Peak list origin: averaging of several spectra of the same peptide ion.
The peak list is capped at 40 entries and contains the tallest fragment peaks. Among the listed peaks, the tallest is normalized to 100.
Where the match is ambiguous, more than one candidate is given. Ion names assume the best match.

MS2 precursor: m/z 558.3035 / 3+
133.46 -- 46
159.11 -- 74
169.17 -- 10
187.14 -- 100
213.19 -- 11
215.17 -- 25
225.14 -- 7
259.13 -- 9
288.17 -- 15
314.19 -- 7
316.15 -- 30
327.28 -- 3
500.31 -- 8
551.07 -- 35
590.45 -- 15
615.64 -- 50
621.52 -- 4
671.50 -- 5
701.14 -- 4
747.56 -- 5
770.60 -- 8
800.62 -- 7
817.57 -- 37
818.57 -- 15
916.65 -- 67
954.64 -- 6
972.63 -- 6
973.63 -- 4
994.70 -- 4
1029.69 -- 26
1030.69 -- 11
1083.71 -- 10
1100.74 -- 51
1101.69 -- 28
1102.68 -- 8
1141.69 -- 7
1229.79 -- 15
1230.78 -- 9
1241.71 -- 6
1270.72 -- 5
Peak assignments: 590.45 y5, 817.57 y7 +AR, 916.65 y8 +V, 1029.69 y9 +I, 1100.74 y10 +A, 551.07 y10(2+), 1229.79 y11 +E, 615.64 y11(2+), 1083.71 b9, 800.62 y7-17, 159.11 W immonium, 818.57 y7+i, 1030.69 y9+i, 1101.69 y10+i, 1230.78 y11+i
Possible sequences:
#1 AWWEAIVARPAFQK [90%]
Modified residues: none | Chemical formula: C81H117N21O18 | Calculated monoisotopic mass: 1671.8885 Da | Share of listed intensity explained: 57% | Bond coverage: 6 of 13 | Order not fixed by the main ion series: A1-W3, A8-R9, P10-K14

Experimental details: The sample was prepared from Zea mays. MS/MS fragmentation: HCD. Low-resolution MS/MS; allow 0.5 m/z on fragment masses.